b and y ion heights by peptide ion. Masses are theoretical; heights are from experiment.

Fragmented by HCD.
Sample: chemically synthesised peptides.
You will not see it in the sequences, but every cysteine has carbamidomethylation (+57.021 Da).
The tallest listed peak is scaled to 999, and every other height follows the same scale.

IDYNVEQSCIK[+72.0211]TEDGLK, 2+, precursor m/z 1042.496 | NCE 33
	147.113, int 345 (y1+)
	229.118, int 500 (b2+)
	260.197, int 145 (y2+)
	317.218, int 639 (y3+)
	392.182, int 224 (b3+)
	432.245, int 240 (y4+)
	506.225, int 574 (b4+)
	561.288, int 239 (y5+)
	605.293, int 273 (b5+)
	662.336, int 754 (y6+)
	862.452, int 999 (y7+)
	975.536, int 368 (y8+)
	1422.657, int 785 (b11+)

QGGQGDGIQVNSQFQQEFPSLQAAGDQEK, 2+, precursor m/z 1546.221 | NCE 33
	404.214, int 262 (y3+)
	576.262, int 610 (y5+)
	647.299, int 803 (y6+)
	718.337, int 629 (y7+)
	846.395, int 431 (y8+)
	959.479, int 284 (y9+)
	1143.564, int 999 (y11+)
	1290.632, int 234 (y12+)
	1547.734, int 314 (y14+)

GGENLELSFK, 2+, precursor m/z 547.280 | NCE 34
	115.050, int 30 (b2+)
	147.113, int 719 (y1+)
	244.093, int 103 (b3+)
	294.181, int 32 (y2+)
	358.136, int 37 (b4+)
	381.213, int 999 (y3+)
	471.220, int 75 (b5+)
	494.297, int 642 (y4+)
	713.346, int 75 (b7+)

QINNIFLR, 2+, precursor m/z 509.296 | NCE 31
	175.119, int 999 (y1+)
	242.150, int 165 (b2+)
	274.681, int 18 (y4++)
	288.203, int 513 (y2+)
	331.703, int 4 (y5++)
	356.193, int 72 (b3+)
	388.724, int 21 (y6++)
	435.271, int 795 (y3+)
	470.236, int 17 (b4+)
	548.355, int 234 (y4+)
	662.398, int 110 (y5+)
	776.441, int 694 (y6+)
	843.472, int 8 (b7+)
	889.525, int 4 (y7+)

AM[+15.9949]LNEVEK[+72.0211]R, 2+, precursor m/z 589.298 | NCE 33
	175.119, int 581 (y1+)
	219.080, int 498 (b2+)
	302.177, int 29 (y4++)
	332.164, int 74 (b3+)
	375.235, int 301 (y2+)
	504.278, int 216 (y3+)
	575.249, int 33 (b5+)
	603.346, int 305 (y4+)
	732.389, int 317 (y5+)
	846.432, int 665 (y6+)
	959.516, int 999 (y7+)